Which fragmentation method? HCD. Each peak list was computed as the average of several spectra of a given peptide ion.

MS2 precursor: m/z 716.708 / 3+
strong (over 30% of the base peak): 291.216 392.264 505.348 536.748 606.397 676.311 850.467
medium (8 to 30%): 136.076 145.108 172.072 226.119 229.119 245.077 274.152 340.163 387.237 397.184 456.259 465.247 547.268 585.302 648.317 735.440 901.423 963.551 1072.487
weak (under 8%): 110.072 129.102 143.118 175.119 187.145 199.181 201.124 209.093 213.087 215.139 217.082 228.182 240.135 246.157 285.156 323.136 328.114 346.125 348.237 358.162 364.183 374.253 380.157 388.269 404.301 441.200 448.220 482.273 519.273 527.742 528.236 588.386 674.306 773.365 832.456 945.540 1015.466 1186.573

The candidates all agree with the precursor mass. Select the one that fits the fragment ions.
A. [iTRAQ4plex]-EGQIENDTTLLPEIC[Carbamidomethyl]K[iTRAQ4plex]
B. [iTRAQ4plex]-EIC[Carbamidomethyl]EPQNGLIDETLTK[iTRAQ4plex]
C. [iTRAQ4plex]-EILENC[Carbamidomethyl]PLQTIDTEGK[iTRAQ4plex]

B

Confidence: high
Peak labels:
676.311 → b4
392.264 → y2
291.216 → y1
850.467 → y6
505.348 → y3
606.397 → y4
547.268 → b3
387.237 → b2
145.108 → whole tag
963.551 → y7
1072.487 → b8
226.119 → internal PQ
735.440 → y5
274.152 → b1
397.184 → internal PQNG
901.423 → b6
648.317 → a4
245.077 → internal DE
172.072 → internal NG
340.163 → internal PQN
229.119 → internal ID
346.125 → internal DET
328.114 → internal DET-18
832.456 → y6-18
285.156 → internal NGL
519.273 → a3
246.157 → a1
773.365 → b5
201.124 → internal ID-28
217.082 → internal DE-28
215.139 → internal TL
187.145 → internal TL-28
945.540 → y7-18
374.253 → y2-18
1015.466 → b7
588.386 → y4-18
358.162 → internal IDE